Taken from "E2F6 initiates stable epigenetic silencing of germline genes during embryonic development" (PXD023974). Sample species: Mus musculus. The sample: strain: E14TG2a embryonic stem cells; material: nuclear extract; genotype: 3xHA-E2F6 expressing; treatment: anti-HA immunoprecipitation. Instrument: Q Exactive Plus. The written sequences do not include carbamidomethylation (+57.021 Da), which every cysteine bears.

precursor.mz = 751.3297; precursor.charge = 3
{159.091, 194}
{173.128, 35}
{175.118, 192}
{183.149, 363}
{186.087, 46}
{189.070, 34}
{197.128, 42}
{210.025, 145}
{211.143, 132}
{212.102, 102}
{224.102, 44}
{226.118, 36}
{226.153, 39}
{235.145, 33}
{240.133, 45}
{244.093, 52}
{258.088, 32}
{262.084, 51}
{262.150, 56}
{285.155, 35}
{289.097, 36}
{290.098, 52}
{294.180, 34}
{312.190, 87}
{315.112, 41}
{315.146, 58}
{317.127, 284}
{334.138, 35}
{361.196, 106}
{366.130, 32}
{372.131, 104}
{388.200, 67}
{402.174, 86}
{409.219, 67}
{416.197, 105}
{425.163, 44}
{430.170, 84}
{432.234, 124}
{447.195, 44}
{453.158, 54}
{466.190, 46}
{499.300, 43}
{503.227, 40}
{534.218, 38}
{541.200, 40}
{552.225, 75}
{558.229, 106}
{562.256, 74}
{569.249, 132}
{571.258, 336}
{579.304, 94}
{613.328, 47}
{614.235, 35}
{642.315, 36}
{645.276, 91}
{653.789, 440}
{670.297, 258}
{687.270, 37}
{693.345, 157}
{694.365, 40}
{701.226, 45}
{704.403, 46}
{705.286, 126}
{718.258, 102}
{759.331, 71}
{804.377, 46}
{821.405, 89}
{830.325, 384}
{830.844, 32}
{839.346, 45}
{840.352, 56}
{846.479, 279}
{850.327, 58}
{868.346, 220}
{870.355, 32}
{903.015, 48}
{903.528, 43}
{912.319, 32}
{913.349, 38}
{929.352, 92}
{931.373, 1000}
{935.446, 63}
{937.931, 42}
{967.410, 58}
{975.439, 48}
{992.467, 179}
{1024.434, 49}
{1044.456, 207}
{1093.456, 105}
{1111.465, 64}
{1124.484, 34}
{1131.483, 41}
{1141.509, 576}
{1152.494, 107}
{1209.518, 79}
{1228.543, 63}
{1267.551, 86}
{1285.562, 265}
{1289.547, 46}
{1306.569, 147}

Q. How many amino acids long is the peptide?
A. The peptide has 20 residues.

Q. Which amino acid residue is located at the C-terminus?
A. R (arginine).

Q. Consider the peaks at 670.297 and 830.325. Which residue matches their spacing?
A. Gap of 160.028 observed, consistent with residue mass 160.031 for cysteine (C) with carbamidomethylation.

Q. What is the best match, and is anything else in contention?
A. MGQVSSDYVGSPITCTCFSR - 0.99

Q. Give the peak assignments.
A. y7 931.373, y9 1141.509, y6 830.325, int. PI-CO 183.149, y9²⁺ 571.258, b3 317.127, y11 1285.562, y5 670.297, b8 868.346, y8 1044.456, y1 175.118, int. PI 211.143, y4 569.249, b7 705.286, b11-H2O 1093.456, b4 416.197, int. PIT 312.190, y11-H2O 1267.551, y4-NH3 552.225, y9-H2O²⁺ 562.256, a4 388.200, y3 409.219, b11 1111.465, y10 1228.543, b9 967.410, y2 262.150, a8 840.352, int. SSDY 453.158, int. SSD 290.098, int. TC 262.084, b10 1024.434, int. GQ 186.087, y7²⁺ 466.190, b5 503.227, b7-H2O 687.270, int. GQV 285.155, b2 189.070, int. PIT-H2O 294.180, y9-NH3 1124.484, int. SDY 366.130

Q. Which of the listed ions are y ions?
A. y1, y2, y3, y4, y5, y6, y7, y8, y9, y10 and y11.